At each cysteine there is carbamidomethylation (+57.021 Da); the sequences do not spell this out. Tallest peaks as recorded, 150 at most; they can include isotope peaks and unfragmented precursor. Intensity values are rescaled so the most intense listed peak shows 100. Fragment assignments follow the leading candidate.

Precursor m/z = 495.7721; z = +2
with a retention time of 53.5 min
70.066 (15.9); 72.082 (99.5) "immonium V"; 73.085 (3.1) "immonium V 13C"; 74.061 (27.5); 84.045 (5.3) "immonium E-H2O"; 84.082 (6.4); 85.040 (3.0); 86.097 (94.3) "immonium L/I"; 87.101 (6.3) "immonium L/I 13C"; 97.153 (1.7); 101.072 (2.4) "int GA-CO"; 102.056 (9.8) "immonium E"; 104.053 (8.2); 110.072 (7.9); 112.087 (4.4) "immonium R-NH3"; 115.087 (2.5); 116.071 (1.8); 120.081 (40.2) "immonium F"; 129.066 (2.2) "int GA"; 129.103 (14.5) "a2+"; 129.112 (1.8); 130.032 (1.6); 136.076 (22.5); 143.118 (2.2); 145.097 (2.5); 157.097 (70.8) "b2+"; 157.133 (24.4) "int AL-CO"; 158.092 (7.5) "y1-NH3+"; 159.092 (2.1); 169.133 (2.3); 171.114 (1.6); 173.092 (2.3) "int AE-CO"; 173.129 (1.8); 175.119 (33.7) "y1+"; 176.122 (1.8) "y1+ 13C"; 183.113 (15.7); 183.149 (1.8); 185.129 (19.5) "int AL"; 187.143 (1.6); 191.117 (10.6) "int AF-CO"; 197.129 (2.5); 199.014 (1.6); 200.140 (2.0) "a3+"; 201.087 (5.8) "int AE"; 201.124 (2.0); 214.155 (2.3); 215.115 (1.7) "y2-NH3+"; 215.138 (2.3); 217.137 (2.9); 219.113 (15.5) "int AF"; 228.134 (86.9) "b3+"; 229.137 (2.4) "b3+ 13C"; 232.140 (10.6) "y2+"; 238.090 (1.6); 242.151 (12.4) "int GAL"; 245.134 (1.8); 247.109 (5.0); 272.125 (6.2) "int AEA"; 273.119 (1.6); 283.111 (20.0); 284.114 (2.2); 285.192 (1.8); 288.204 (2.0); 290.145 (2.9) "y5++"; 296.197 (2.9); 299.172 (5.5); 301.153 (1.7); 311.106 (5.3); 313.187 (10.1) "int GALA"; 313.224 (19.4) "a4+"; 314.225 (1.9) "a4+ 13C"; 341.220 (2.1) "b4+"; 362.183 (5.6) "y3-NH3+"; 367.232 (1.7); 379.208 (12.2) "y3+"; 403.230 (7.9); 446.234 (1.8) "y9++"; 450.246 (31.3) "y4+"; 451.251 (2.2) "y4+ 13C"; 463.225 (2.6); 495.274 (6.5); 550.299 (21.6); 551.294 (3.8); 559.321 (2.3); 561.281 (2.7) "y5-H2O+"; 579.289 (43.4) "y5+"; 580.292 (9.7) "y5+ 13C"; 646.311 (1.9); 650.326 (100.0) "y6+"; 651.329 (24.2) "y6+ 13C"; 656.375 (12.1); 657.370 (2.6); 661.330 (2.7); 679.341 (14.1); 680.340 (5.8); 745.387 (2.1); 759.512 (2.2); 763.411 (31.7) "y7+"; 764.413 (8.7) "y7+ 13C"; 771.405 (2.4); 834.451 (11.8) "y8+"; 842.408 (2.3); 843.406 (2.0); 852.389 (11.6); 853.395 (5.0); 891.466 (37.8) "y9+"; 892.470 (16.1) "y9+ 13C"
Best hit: VGALAEAFGR
Estimated confidence: confident
PTMs: none; Share of listed intensity explained: 76%; Backbone bonds with an ion: 9 of 9; Measured neutral mass: 989.530 Da; Residues whose order the peaks leave open: none

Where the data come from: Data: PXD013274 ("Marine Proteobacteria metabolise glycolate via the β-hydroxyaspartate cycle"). Source species: Paracoccus denitrificans PD1222. Experimental condition: strain: PD1222; material: cells; time: mid-exponential phase; extract: SDS lysate, tryptic peptides (SP3). The peptides result from digestion with trypsin. Acquisition was done on Q Exactive.